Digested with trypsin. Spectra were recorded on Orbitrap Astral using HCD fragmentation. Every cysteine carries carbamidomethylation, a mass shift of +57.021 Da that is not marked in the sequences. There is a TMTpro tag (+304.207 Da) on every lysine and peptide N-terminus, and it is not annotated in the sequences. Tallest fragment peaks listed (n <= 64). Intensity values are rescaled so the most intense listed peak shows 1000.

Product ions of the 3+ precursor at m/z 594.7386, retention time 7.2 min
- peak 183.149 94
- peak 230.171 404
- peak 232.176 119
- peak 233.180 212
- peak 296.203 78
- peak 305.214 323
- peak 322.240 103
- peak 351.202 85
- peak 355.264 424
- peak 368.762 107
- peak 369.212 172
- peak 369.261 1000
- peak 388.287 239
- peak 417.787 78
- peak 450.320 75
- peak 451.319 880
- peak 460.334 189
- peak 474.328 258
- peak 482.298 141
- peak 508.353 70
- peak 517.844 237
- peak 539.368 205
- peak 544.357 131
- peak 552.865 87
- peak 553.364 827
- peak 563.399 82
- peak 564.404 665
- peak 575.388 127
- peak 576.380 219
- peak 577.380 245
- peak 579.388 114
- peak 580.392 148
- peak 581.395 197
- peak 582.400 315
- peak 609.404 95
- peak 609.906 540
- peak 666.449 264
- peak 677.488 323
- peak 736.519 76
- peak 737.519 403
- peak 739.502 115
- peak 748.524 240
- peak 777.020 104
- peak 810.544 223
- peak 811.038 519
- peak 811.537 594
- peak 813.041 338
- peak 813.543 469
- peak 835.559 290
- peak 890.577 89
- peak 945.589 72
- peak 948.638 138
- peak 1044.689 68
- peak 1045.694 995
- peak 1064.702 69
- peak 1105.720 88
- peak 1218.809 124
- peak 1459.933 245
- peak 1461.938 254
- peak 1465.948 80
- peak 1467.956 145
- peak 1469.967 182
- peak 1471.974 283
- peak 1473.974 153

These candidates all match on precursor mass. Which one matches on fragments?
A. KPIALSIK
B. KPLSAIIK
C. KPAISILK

B, KPLSAIIK. In terms of matched b and y ions, the counts are 12 for A, 17 for B and 13 for C.

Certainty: 0.99
Ion assignments:
m/z 369.261: b1++
m/z 1045.694: y7
m/z 451.319: y1
m/z 553.364: b5++
m/z 564.404: y2
m/z 609.906: b6++
m/z 737.519: b1
m/z 305.214: intact tag
m/z 677.488: y3
m/z 835.559: y5
m/z 666.449: b7++
m/z 474.328: b3++
m/z 748.524: y4
m/z 517.844: b4++
m/z 369.212: int(PLSA)
m/z 482.298: int(PLSAI)
m/z 948.638: y6
m/z 544.357: b5-H2O++
m/z 1218.809: b6
m/z 1105.720: b5
m/z 417.787: b2++